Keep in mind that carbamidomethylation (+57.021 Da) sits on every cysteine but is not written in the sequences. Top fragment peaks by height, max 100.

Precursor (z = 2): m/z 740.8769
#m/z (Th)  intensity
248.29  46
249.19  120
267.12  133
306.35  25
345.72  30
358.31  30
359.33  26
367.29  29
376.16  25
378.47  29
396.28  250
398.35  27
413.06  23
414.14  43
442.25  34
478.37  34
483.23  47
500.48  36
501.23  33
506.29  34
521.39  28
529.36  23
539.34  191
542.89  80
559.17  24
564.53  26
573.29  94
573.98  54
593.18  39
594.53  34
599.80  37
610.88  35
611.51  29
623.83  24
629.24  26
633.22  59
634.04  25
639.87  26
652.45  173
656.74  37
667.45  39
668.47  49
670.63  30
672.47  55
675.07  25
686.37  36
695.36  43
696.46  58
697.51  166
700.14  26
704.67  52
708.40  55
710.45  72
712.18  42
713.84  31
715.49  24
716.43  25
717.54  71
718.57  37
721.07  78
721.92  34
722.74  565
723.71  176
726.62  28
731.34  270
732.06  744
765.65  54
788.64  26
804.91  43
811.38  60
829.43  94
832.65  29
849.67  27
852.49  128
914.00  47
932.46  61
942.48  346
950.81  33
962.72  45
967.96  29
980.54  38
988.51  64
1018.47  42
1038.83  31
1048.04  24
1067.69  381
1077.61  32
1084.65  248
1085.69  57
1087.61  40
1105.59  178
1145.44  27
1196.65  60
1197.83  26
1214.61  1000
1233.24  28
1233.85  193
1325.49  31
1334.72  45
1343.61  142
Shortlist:
#1 HEFSQSIIYQTK - very strong, 99%
Chemical formula: C67H101N17O21
Calculated monoisotopic mass: 1479.7358 Da
Backbone bonds with an ion: 11 of 11
Source protein: Pleiotropic ABC efflux transporter of multiple drugs (PDR5, P33302)
Residues: 1178-1189
Assignments:
ion	m/z
y2	248.29
y3	376.16
y4	539.34
y5	652.45
y7	852.49
y8	980.54
y9	1067.69
y10	1214.61
y11	1343.61
b2	267.12
b3	414.14
b4	501.23
b5	629.24
b6	716.43
b7	829.43
b8	942.48
b9	1105.59
b11	1334.72
y4-H2O	521.39
y10-H2O	1196.65
b2-H2O	249.19
b3-H2O	396.28
b4-H2O	483.23
b7-H2O	811.38
b9-H2O	1087.61
a9	1077.61
precursor-H2O++	732.06
y10-H2O isotope	1197.83

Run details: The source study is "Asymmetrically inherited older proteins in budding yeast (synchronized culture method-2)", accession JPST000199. Biological source: Saccharomyces cerevisiae. Sample conditions: run type: fraction series; material: daughter cells; time: one synchronized cell cycle from virgin G1 cells; fraction: 13. Proteins were cut into peptides with trypsin. Instrument of acquisition: LTQ Orbitrap. Fragment tolerance: 0.5 m/z.